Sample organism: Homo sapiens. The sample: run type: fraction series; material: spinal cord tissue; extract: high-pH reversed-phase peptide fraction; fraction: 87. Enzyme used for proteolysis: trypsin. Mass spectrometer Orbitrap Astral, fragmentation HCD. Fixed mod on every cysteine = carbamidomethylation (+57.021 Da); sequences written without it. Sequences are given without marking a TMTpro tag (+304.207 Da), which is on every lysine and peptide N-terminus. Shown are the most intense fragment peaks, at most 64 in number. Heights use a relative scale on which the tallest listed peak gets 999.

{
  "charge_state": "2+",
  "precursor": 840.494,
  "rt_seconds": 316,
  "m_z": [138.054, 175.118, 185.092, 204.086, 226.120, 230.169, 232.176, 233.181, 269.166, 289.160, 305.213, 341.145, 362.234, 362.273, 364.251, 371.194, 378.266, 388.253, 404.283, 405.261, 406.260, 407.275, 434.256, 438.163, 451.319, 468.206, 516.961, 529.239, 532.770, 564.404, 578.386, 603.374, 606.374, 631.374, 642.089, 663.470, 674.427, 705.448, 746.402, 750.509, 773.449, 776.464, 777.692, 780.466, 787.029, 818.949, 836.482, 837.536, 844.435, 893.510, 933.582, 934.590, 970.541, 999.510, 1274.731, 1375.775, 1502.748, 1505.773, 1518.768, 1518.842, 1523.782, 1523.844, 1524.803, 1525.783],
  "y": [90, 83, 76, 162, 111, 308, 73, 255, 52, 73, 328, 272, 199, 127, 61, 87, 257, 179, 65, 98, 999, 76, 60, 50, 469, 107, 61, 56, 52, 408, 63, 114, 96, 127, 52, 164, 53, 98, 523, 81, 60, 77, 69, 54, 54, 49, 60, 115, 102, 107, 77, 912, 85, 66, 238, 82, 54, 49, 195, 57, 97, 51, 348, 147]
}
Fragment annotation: y1 +K 451.32; y2 +L 564.40; y3 +V 663.47; y4 +S 750.51; y5 +S 837.54; y6 +P 934.59; y9 +PQD 1274.73; b1 +T 406.26; b3 +PQ 631.37; b4 +D 746.40; b7-H2O 999.51; a1 378.27; a3 603.37; int PS 185.09; int PQ 226.12; int PQD 341.15; int PSSV 371.19; tag ion 305.21
Top candidate: TPQDPSSVLK (very strong)
Calculated monoisotopic mass: 1678.9751 Da; Matched intensity: 54%; Backbone bonds with an ion: 8 of 9; Protein: Guanine nucleotide-binding protein-like 1 (GNL1, P36915); Neutral mass: 1678.973 Da; Residues the ladder does not order: P2-Q3